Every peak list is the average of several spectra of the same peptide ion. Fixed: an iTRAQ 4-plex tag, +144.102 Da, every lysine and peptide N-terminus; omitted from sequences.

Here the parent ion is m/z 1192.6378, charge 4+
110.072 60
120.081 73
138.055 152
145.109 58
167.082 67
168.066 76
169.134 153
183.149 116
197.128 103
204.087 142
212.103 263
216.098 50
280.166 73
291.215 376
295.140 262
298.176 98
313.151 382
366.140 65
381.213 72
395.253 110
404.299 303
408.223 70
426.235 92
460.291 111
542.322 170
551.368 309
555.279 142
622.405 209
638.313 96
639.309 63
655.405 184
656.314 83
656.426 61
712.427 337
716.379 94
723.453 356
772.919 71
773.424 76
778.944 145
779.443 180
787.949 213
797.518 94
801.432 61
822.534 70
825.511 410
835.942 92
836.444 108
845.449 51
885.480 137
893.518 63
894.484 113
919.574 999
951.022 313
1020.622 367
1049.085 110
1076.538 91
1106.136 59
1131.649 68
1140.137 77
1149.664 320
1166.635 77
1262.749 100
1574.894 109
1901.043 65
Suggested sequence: LHFLGIPEDQHLGSVLPVLS[Phospho]PTSFSSPLPNTLETPVTAFLK, uncertain / LHFLGIPEDQHLGSVLPVLSPTSFSS[Phospho]PLPNTLETPVTAFLK, outside chance / LHFLGIPEDQHLGSVLPVLSPTSFS[Phospho]SPLPNTLETPVTAFLK, outside chance / LHFLGIPEDQHLGSVLPVLSPTS[Phospho]FSSPLPNTLETPVTAFLK, outside chance
Positional isomers that this scan does not fully resolve.
Source protein: Nestin (Nes, Q6P5H2) | Position in protein: 334-374 | Taxon: Mus musculus
Peak labels under the best match:
y7: 919.574
b6: 825.511
internal PNT: 313.151
y1: 291.215
y8: 1020.622
y5: 723.453
b5: 712.427
y9: 1149.664
b16^2: 951.022
y3: 551.368
y2: 404.299
internal PN: 212.103
internal PNT-18: 295.140
y13^2: 787.949
y4: 622.405
b4: 655.405
y13-17^2: 779.443
b3: 542.322
internal PV-28: 169.134
y13-18^2: 778.944
internal PNTLE: 555.279
b15-18^2: 885.480
b15^2: 894.484
y7^2: 460.291
b2: 395.253
b18^2: 1049.085
y13: 1574.894
b14-18^2 iso1: 836.444
internal PV: 197.128
y10: 1262.749
internal SPL: 298.176
b11^2: 716.379
a6: 797.518
b14-18^2: 835.942
internal LPNT: 426.235
b20-98^2: 1140.137
b9: 1166.635
b12^2 iso1: 773.424
F immonium: 120.081
internal SPL-18: 280.166
b12^2: 772.919
y9-18: 1131.649
b16: 1901.043
b13^2: 801.432
H immonium: 110.072
cleaved tag: 145.109
internal NT: 216.098

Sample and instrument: Taxonomy: Mus musculus. The method of fragmentation was HCD.